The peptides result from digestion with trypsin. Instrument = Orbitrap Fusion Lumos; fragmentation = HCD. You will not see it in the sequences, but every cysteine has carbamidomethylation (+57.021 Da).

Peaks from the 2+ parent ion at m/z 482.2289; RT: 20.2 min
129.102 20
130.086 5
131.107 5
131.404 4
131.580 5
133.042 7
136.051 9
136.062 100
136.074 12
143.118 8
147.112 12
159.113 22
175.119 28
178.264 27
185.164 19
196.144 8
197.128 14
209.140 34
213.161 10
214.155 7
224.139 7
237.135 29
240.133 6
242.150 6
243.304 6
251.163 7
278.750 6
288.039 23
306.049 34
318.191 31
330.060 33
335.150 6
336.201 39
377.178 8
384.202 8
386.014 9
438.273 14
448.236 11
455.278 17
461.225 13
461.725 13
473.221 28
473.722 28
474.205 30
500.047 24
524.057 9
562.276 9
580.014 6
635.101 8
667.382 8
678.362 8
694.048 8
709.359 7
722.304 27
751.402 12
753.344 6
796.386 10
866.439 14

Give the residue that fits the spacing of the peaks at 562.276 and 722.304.
Observed 160.028, residue mass 160.031, matched to cysteine (C) with carbamidomethylation.

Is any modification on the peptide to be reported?
Negative.

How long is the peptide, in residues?
It has 7 residues.

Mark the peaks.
{"175.119": "y1+ +R", "335.150": "y2+ +C", "448.236": "y3+ +L", "562.276": "y4+ +N", "722.304": "y5+ +C", "242.150": "b2+ +QL", "224.139": "b2-H2O+", "214.155": "a2+", "473.221": "precursor-H2O++", "133.042": "C(cam) immonium", "473.722": "precursor-H2O++ isotope"}

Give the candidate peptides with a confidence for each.
QLCNLCR
Confidence in the match: confident, 98%

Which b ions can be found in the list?
b2.

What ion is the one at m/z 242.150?
It is b2+ at m/z 242.150: the first 2 residues (QL), charge 1+.

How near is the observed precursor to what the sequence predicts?
We calculate m/z 482.2286, so the error is +0.7 ppm.